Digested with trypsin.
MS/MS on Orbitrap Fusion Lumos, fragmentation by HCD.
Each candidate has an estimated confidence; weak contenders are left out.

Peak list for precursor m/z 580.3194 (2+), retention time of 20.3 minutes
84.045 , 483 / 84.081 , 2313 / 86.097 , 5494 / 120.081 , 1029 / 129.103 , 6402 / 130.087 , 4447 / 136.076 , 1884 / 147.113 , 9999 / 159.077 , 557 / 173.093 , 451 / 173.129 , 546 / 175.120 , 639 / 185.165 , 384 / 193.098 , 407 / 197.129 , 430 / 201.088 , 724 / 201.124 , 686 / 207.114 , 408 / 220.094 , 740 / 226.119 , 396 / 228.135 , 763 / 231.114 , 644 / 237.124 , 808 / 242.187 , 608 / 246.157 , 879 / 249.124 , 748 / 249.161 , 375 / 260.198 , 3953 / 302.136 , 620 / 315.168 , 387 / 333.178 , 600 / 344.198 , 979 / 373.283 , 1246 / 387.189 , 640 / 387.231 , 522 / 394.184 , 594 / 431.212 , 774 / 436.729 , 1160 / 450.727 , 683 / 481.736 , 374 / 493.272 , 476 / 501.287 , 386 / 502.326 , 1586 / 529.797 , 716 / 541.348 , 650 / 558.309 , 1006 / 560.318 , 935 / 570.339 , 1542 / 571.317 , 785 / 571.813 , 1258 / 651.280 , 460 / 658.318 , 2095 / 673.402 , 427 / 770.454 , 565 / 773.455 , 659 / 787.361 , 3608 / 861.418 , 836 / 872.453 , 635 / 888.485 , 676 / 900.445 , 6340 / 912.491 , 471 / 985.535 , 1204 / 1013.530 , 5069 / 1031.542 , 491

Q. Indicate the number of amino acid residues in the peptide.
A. 10 residues in total.

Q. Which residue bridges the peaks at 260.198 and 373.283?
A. The gap is 113.085, which matches leucine or isoleucine (L/I), residue mass 113.084.

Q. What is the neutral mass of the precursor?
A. A neutral mass of 1158.624 Da follows from (m/z − 1.00728) × 2.

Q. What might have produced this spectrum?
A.
1. TGIDRDELLK 0.99

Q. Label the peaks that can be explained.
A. 147.113 y1, 260.198 y2, 373.283 y3, 502.326 y4, 773.455 y6, 387.231 y6²⁺, 888.485 y7, 501.287 y8²⁺, 529.797 y9²⁺, 159.077 b2, 387.189 b4, 658.318 b6, 787.361 b7, 394.184 b7²⁺, 900.445 b8, 450.727 b8²⁺, 1013.530 b9, 129.103 y1-H2O, 130.087 y1-NH3, 242.187 y2-H2O, 872.453 a8, 985.535 a9, 571.317 precursor-H2O²⁺, 571.813 precursor-NH3²⁺, 84.045 E-H2O immonium, 84.081 K-NH3 immonium, 86.097 L/I immonium

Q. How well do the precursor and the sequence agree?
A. Against the calculated m/z of 580.3195, the error is -0.2 ppm.

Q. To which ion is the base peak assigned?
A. Identity of m/z 147.113: y1 - the last residue (K), charge 1+.

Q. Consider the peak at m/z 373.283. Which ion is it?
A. That peak, m/z 373.283, is y3: the last 3 residues (LLK), charge 1+.